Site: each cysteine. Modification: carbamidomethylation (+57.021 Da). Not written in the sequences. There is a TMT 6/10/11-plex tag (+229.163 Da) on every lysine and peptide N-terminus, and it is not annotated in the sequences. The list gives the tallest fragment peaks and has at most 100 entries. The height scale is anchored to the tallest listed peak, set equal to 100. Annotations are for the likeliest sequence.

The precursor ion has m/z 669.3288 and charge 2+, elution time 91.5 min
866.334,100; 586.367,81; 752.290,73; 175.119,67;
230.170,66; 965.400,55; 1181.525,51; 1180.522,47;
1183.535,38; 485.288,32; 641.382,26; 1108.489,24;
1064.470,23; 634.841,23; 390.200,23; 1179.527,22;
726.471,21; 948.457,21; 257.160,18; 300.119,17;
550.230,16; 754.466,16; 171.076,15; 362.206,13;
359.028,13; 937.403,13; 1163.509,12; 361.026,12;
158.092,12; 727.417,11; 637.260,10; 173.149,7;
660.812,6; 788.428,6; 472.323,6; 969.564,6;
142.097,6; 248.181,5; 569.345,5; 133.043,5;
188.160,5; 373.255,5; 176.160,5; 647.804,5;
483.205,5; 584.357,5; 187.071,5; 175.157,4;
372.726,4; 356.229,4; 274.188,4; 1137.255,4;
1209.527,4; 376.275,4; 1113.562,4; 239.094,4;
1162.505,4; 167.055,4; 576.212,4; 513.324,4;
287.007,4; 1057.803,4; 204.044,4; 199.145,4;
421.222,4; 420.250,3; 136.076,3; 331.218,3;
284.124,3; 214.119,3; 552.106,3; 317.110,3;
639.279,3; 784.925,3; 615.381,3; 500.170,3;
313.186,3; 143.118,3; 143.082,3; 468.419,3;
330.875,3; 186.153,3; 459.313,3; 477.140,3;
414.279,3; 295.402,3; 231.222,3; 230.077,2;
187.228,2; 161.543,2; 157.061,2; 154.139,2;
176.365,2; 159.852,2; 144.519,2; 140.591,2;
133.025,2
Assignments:
  175.119 y1
  274.188 y2
  373.255 y3
  472.323 y4
  586.367 y5
  788.428 y7
  948.457 y8
  390.200 b1
  550.230 b2
  637.260 b3
  752.290 b4
  866.334 b5
  965.400 b6
  1064.470 b7
  158.092 y1-NH3
  257.160 y2-NH3
  356.229 y3-NH3
  569.345 y5-NH3
  362.206 a1
  937.403 a6
  660.812 p-NH3^2
  199.145 internal-VV
  214.119 internal-NV
  230.077 internal-DN
  313.186 internal-NVV
  317.110 internal-SDN
  477.140 internal-CSDN
  133.043 imm. C(cam)
  230.170 whole tag
Proposed sequence: CCSDNVVVR
Probability correct: 0.99
Modified residues: only the fixed ones; Formula: C50[13C]4H93N16[15N]O18S2; Precursor error: +0.0 ppm; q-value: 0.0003; Residues the ladder does not order: none

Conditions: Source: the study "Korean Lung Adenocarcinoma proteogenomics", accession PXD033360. The sample comes from Homo sapiens. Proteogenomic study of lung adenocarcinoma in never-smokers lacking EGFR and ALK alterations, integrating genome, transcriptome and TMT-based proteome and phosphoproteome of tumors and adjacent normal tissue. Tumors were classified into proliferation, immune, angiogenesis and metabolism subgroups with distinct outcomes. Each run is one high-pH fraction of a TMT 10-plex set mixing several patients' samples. Experimental condition: material: lung tissue; clinical group: never-smoker lung adenocarcinoma without EGFR or ALK alteration; extract: tryptic peptides, high-pH reversed-phase fraction, global proteome; fraction: 20. The peptides come from proteins digested with trypsin. Which instrument and fragmentation? Q Exactive and HCD.